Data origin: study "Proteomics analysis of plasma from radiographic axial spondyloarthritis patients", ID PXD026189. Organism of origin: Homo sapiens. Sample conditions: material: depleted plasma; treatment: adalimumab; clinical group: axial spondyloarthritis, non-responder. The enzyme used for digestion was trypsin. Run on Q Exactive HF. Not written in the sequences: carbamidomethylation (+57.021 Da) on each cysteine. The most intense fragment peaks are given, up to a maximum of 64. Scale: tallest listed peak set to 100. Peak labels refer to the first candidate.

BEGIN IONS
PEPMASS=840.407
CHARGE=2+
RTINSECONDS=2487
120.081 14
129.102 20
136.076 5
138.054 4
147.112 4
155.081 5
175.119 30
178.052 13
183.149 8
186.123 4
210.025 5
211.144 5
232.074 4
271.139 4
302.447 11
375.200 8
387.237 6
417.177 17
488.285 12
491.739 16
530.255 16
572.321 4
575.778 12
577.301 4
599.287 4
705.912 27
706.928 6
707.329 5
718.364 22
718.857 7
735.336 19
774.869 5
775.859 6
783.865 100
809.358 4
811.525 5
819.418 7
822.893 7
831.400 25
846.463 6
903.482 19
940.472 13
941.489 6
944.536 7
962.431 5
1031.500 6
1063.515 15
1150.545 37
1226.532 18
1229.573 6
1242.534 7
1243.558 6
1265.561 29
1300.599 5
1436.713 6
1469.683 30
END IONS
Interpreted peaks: 175.119: y1 | 375.200: y3 | 488.285: y4 | 718.364: y6 | 846.463: y7 | 903.482: y8 | 1063.515: y9 | 1150.545: y10 | 575.778: y10++ | 1265.561: y11 | 1469.683: y13 | 735.336: y13++ | 783.865: y14++ | 211.144: b2 | 530.255: b5 | 962.431: b9 | 774.869: y14-H2O++ | 599.287: b6-H2O | 183.149: a2 | 831.400: parent-H2O++ | 155.081: int(PG) | 186.123: int(GK) | 417.177: int(PGFD) | 120.081: immonium F
Candidates, best first:
1. LPGFDSCGKTEIAER: firm
Modifications: only the fixed ones
Monoisotopic mass: 1678.7985 Da
Explained intensity: 64%
Backbone bonds with an ion: 11 of 14
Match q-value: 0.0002
Observed mass: 1678.799 Da
Residues the ladder does not order: G3-F4, T10-E11, A13-E14